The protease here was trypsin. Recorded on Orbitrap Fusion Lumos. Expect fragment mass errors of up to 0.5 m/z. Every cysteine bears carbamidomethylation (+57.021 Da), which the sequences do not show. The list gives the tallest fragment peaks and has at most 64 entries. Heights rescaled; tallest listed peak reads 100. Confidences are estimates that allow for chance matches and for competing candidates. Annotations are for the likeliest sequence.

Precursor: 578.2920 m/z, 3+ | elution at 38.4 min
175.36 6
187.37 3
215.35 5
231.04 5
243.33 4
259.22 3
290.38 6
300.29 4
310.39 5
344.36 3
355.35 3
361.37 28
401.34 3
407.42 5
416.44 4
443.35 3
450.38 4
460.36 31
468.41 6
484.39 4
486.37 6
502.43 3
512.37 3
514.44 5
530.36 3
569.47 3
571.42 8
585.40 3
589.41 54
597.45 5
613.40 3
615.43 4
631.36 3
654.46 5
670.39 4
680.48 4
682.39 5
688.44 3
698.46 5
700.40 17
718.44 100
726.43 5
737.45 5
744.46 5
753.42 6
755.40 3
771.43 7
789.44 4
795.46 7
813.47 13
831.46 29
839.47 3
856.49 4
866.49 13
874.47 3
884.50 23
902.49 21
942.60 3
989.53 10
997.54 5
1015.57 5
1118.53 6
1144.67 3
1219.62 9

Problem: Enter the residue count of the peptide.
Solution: It contains 15 residues.

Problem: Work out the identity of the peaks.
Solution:
ion	m/z
a3+	300.29
y3+	361.37
y4+	460.36
b4+	514.44
y5-H2O+	571.42
y5+	589.41
b5-H2O+	597.45
b5+	615.43
y6-H2O+	700.40
y6+	718.44
b6-H2O+	726.43
b6+	744.46
b7-H2O+ or y7-H2O+	813.47
y7+ or b7+	831.46
b8-H2O+ or y8-H2O+	884.50
y8+ or b8+	902.49
y9+	989.53
b9+	1015.57
y10+	1118.53
b10+	1144.67
y11+	1219.62

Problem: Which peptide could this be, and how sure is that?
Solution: LTLWTESAIEEVADR (confidence 90%)

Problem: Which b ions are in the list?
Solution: b4, b5, b6, b9 and b10.

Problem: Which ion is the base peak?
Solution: That's y6+ at m/z 718.44, in other words the last 6 residues (EEVADR), charge 1+.

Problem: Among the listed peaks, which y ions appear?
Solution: y3, y4, y5, y6, y9, y10 and y11.

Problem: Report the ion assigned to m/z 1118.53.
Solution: At m/z 1118.53 the ion is y10+, which denotes the last 10 residues (ESAIEEVADR), charge 1+.